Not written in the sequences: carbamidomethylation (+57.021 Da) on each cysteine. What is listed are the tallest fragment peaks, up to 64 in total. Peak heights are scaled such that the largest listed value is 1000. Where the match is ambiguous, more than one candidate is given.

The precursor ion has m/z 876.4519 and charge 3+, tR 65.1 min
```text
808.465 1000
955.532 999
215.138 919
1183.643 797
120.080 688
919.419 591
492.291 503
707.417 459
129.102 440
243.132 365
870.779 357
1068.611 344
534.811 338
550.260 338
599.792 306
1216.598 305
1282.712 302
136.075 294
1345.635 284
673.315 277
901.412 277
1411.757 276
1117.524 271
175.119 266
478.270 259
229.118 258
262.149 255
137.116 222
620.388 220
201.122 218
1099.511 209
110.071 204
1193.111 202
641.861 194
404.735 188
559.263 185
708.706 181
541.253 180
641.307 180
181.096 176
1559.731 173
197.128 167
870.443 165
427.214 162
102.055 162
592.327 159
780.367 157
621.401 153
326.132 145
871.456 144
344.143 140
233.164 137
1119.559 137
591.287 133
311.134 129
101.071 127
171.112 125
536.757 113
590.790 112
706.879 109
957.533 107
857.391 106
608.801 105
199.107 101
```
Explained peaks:
m/z 102.055: a1
m/z 120.080: imm. F
m/z 171.112: internal-GL
m/z 175.119: y1
m/z 181.096: internal-PT-H2O
m/z 199.107: internal-PT
m/z 201.122: internal-TV
m/z 215.138: a2
m/z 229.118: internal-VE
m/z 243.132: b2
m/z 326.132: internal-EVD-H2O
m/z 344.143: internal-EVD
m/z 404.735: y7^2
m/z 427.214: internal-PTVE
m/z 478.270: y8^2
m/z 492.291: y4
m/z 534.811: y9^2
m/z 550.260: b10-H2O^2
m/z 559.263: b10^2
m/z 592.327: y10^2
m/z 599.792: b11-H2O^2
m/z 608.801: b11^2
m/z 620.388: y5
m/z 641.861: y11^2
m/z 673.315: b12^2
m/z 707.417: y6
m/z 780.367: b14^2
m/z 808.465: y7
m/z 870.443: precursor-H2O^3
m/z 870.779: precursor-NH3^3
m/z 901.412: b8-H2O
m/z 919.419: b8
m/z 955.532: y8
m/z 1068.611: y9
m/z 1099.511: b10-H2O
m/z 1117.524: b10
m/z 1183.643: y10
m/z 1193.111: y21^2
m/z 1216.598: b11
m/z 1282.712: y11
m/z 1345.635: b12
m/z 1411.757: y12
m/z 1559.731: b14
Peptide call: EIFDSRGNPTVEVDLFTSKGLFR
Conf.: 0.99
Next best: -
Molecular formula: C118H183N31O37
Calculated monoisotopic mass: 2626.3391 Da
Error: -2.0 ppm
Bond coverage: 13 of 22
Species: Homo sapiens
Precursor neutral mass: 2626.334 Da

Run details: Taxonomy: Homo sapiens. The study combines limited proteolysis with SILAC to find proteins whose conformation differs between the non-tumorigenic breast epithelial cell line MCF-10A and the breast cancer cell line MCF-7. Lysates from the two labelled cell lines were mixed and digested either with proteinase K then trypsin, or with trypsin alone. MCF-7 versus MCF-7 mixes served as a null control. The sample: material: cell lysate; method: SILAC, Q Exactive; silac pair: MCF-10A vs MCF-7. Protein cleavage by trypsin. Fragmentation used: HCD.